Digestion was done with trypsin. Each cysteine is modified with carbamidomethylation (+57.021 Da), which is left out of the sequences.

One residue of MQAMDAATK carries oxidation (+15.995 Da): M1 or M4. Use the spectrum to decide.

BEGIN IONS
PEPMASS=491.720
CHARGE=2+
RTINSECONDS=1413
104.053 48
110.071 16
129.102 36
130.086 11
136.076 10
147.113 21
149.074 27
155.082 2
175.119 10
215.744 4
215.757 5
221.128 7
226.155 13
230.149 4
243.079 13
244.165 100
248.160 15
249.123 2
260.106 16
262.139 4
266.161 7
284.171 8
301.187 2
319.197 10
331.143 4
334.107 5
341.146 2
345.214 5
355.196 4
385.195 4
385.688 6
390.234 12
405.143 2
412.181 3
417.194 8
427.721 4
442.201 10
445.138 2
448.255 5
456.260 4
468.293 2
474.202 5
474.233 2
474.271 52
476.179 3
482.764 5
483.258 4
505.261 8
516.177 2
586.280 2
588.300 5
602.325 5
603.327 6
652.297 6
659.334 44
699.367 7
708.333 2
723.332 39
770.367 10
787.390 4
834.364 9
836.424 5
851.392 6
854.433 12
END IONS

The modification is on M4: MQAM[+15.9949]DAATK. The site that agrees with b2 at 260.106, y7 at 723.332 and y8 at 851.392 is M4 and not M1.

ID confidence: 99%
Marked peaks: 147.11 [y1] | 248.16 [y2] | 319.20 [y3] | 390.23 [y4] | 505.26 [y5] | 652.30 [y6] | 723.33 [y7] | 851.39 [y8] | 260.11 [b2] | 331.14 [b3] | 129.10 [y1-H2O] | 130.09 [y1-NH3] | 230.15 [y2-H2O] | 301.19 [y3-H2O] | 588.30 [y6-CH4SO] | 659.33 [y7-CH4SO] | 787.39 [y8-CH4SO] | 834.36 [y8-NH3] | 417.19 [y8-H2O²⁺] | 243.08 [b2-NH3] | 334.11 [internal AM[+15.9949]D] | 405.14 [internal AM[+15.9949]DA] | 104.05 [imm(M)]